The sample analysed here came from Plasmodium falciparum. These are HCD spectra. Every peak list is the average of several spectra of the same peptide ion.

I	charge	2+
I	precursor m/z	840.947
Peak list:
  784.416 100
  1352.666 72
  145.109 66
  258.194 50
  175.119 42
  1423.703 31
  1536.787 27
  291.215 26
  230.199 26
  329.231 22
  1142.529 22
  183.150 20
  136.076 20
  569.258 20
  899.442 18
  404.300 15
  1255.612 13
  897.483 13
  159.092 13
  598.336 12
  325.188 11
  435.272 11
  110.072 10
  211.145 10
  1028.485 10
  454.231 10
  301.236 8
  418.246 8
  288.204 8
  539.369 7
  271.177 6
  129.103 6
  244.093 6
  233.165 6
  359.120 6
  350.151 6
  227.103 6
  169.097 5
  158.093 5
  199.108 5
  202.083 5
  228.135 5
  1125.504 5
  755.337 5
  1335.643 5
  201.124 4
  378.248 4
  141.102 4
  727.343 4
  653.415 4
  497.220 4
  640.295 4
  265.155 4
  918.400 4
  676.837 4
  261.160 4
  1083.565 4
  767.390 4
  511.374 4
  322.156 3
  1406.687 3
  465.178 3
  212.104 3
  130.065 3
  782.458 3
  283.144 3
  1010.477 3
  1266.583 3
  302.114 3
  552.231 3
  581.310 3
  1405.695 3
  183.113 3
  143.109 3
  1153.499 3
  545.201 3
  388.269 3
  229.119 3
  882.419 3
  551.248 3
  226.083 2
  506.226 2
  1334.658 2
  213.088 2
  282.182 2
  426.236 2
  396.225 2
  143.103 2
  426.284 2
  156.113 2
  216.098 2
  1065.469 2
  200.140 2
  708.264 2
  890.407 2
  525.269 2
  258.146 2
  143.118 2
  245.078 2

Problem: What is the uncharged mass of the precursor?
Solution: The value is 1679.879 Da, the product of (m/z − 1.00728) and 2.

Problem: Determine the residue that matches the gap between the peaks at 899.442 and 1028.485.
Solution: The step is 129.043; glutamate (E) has residue mass 129.043 and matches it.

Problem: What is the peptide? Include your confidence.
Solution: [iTRAQ4plex]-LAPLNEDWYFIR
Est. probability: 0.99

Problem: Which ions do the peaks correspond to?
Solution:
175.119: y_1
288.204: y_2
435.272: y_3
598.336: y_4
784.416: y_5
899.442: y_6
1028.485: y_7
1142.529: y_8
1255.612: y_9
1352.666: y_10
676.837: y_10++
1423.703: y_11
258.194: b_1
329.231: b_2
426.284: b_3
539.369: b_4
653.415: b_5
782.458: b_6
897.483: b_7
1083.565: b_8
158.093: y_1-NH3
271.177: y_2-NH3
418.246: y_3-NH3
581.310: y_4-NH3
767.390: y_5-NH3
882.419: y_6-NH3
1010.477: y_7-H2O
1125.504: y_8-NH3
1334.658: y_10-H2O
1335.643: y_10-NH3
1405.695: y_11-H2O
1406.687: y_11-NH3
230.199: a_1
301.236: a_2
511.374: a_4
141.102: int(AP-CO)
169.097: int(AP)
183.150: int(PL-CO)
200.140: int(LN-CO)
211.145: int(PL)
216.098: int(NE-CO)
226.083: int(NE-H2O)
228.135: int(LN)
233.165: int(FI-CO)
244.093: int(NE)
245.078: int(ED)
261.160: int(FI)
282.182: int(APL)
302.114: int(DW)
322.156: int(WY-CO)
325.188: int(PLN)
350.151: int(WY)
359.120: int(NED)
396.225: int(APLN)
454.231: int(PLNE)
465.178: int(DWY)
497.220: int(WYF)
545.201: int(NEDW)
569.258: int(PLNED)
755.337: int(PLNEDW)
136.076: Imm-Y
159.092: Imm-W
145.109: cleaved tag